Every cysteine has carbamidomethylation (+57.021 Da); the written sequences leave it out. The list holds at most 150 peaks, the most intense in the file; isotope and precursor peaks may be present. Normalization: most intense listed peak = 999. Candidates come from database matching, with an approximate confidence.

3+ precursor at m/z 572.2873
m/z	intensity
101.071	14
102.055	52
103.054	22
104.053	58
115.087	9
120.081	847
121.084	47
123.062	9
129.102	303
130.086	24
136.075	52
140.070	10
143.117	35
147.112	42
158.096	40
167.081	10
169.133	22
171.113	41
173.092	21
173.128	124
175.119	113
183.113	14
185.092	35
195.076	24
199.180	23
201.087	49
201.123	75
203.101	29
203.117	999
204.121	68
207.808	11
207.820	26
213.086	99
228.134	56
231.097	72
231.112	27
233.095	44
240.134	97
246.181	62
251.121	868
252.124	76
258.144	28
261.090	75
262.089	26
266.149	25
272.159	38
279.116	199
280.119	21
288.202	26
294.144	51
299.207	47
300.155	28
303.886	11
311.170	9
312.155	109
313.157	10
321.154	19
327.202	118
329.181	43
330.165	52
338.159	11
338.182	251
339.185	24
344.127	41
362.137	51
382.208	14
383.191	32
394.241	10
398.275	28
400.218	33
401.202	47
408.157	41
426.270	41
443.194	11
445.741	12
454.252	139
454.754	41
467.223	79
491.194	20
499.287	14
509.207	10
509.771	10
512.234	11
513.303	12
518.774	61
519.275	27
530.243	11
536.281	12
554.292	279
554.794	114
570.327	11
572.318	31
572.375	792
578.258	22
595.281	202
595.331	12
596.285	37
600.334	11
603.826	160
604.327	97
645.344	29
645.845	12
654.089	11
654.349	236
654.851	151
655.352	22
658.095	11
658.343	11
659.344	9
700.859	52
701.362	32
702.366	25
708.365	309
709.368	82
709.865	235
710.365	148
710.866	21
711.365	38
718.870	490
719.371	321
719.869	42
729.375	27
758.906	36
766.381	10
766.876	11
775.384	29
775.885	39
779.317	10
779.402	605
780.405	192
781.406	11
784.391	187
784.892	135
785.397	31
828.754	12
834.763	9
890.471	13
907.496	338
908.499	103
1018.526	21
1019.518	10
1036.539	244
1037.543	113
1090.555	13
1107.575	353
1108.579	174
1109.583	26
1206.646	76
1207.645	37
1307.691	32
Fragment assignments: 251.121 -> a2, 120.081 -> immonium F, 779.402 -> y6, 718.870 -> y12++, 1107.575 -> y9, 907.496 -> y7, 719.371 -> y12++ 13C, 708.365 -> y5, 554.292 -> y9++, 338.182 -> y2, 1036.539 -> y8, 654.349 -> y11++, 709.865 -> y12-H2O++, 595.281 -> y4, 279.116 -> b2, 780.405 -> y6 13C, 784.391 -> y13++, 1108.579 -> y9 13C, 603.826 -> y10++, 654.851 -> y11++ 13C, 710.365 -> y12-H2O++ 13C, 454.252 -> y7++, 784.892 -> y13++ 13C, 173.128 -> internal TV-CO, 554.794 -> y9++ 13C, 175.119 -> y1, 1037.543 -> y8 13C, 312.155 -> internal ETV-H2O, 908.499 -> y7 13C, 213.086 -> internal ET-H2O, 604.327 -> y10++ 13C, 240.134 -> internal EK-H2O, 709.368 -> y5 13C, 467.223 -> y3, 1206.646 -> y10, 252.124 -> a2 13C, 261.090 -> internal ME, 201.123 -> internal TV, 231.097 -> internal ET, 518.774 -> y8++, 104.053 -> immonium M, 136.075 -> immonium Y, 330.165 -> internal ETV, 102.055 -> immonium E, 362.137 -> internal MET, 201.087 -> internal AE, 401.202 -> internal ETVA, 121.084 -> immonium F 13C, 233.095 -> internal ME-CO, 329.181 -> internal AEK, 719.869 -> y12++ 13C2, 454.754 -> y7++ 13C, 408.157 -> b3, 344.127 -> internal MET-H2O, 171.113 -> internal VA, 775.885 -> y13-NH3++, 272.159 -> internal TVA, 1207.645 -> y10 13C, 596.285 -> y4 13C, 143.117 -> internal VA-CO, 400.218 -> internal AEKA, 1307.691 -> y11, 785.397 -> y13++ 13C2, 775.384 -> y13-H2O++, 203.101 -> internal ET-CO, 645.344 -> y11-H2O++, 258.144 -> internal EK, 300.155 -> internal VAE, 519.275 -> y8++ 13C, 1109.583 -> y9 13C2, 339.185 -> y2 13C, 655.352 -> y11++ 13C2, 578.258 -> y4-NH3, 1018.526 -> y8-H2O, 173.092 -> internal AE-CO, 710.866 -> y12-H2O++ 13C2, 280.119 -> b2 13C, 491.194 -> b4-H2O, 321.154 -> y2-NH3, 101.071 -> immonium Q, 183.113 -> internal TV-H2O, 890.471 -> y7-NH3, 1090.555 -> y9-NH3, 645.845 -> y11-H2O++ 13C, 445.741 -> y7-NH3++, 781.406 -> y6 13C2, 509.207 -> b4, 313.157 -> internal ETV-H2O 13C, 509.771 -> y8-H2O++, 311.170 -> internal AEK-H2O
Proposed peptide: FMETVAEKALQEYR
Conf.: high, 99%
Modified residues: none
Elemental formula: C76H119N19O24S
Calculated mass: 1713.8396 Da
Error: +0.3 ppm
Matched intensity: 74%
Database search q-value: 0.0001
Taxon: Homo sapiens
Precursor neutral mass: 1713.840 Da
Order not fixed by the main ion series: none

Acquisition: The sample was prepared from Homo sapiens. Recorded for this sample: material: right atrium biopsy; clinical group: mitral valve regurgitation; fraction: 12. Proteins were subjected to digestion with trypsin. The fragmentation method was HCD, and the measurements were made on Q Exactive.